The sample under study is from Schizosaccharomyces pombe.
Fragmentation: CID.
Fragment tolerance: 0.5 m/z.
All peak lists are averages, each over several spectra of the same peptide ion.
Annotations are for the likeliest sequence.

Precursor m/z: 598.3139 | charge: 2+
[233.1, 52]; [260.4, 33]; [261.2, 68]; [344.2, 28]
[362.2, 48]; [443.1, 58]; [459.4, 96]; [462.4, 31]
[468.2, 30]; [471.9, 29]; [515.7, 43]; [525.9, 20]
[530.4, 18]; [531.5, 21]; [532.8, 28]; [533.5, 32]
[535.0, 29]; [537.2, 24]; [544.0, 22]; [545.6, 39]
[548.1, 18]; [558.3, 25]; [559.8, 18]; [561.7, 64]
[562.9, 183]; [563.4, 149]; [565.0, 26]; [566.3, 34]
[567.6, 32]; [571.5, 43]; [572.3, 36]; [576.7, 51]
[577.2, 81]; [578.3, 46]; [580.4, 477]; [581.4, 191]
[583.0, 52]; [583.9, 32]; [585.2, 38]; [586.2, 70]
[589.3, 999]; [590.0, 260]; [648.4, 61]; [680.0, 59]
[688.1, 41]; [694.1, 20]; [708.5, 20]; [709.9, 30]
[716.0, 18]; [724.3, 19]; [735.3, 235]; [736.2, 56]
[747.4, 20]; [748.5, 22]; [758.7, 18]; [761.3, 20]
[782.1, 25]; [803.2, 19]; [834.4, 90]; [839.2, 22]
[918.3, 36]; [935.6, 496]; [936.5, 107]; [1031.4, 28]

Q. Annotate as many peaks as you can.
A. 462.4: y4; 648.4: y6; 735.3: y7; 834.4: y8; 935.6: y9; 261.2: b2; 362.2: b3; 936.5: b9; 459.4: y9-H2O++; 344.2: b3-H2O; 530.4: b5-H2O; 589.3: p-H2O++; 736.2: y7 13C

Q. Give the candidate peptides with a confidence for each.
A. FLTVSDASDLK
Conf.: 0.99

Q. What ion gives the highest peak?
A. You are looking at p-H2O++ at m/z 589.3, which corresponds to the whole peptide after loss of water.

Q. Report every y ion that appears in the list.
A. y4, y6, y7, y8 and y9.